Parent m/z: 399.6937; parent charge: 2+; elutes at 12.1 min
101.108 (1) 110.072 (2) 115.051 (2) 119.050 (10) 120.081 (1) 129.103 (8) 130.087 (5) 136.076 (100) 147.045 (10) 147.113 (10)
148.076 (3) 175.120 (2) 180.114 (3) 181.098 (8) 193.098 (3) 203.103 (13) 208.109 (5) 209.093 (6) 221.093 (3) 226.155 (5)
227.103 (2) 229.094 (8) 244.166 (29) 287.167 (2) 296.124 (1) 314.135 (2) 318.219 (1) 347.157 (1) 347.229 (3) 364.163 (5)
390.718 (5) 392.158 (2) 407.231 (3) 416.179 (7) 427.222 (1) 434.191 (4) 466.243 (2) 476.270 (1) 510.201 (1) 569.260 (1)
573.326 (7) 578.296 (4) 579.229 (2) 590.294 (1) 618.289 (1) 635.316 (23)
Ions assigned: 136.076 -> imm Y | 244.166 -> y2 | 635.316 -> y6 | 147.113 -> y1 | 229.094 -> internal GGN | 129.103 -> y1-18 | 226.155 -> y2-18 | 130.087 -> y1-17 | 364.163 -> a4 | 578.296 -> y5 | 193.098 -> a2 | 407.231 -> y3 | 221.093 -> b2 | 392.158 -> b4 | 115.051 -> internal GG | 618.289 -> y6-17 | 101.108 -> imm K
Proposed sequence: YGGNYPK
Assignment confidence: 98%
PTMs: none
Chemical formula: C37H51N9O11
Theoretical neutral mass: 797.3708 Da
Precursor mass error: +2.6 ppm
Intensity explained: 66%
Backbone bonds with an ion: 5 of 6
Measured neutral mass: 797.373 Da
Cleavage: one end was not made by the enzyme

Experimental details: The proteins underwent trypsin digestion. Acquisition: HCD on Q Exactive HF.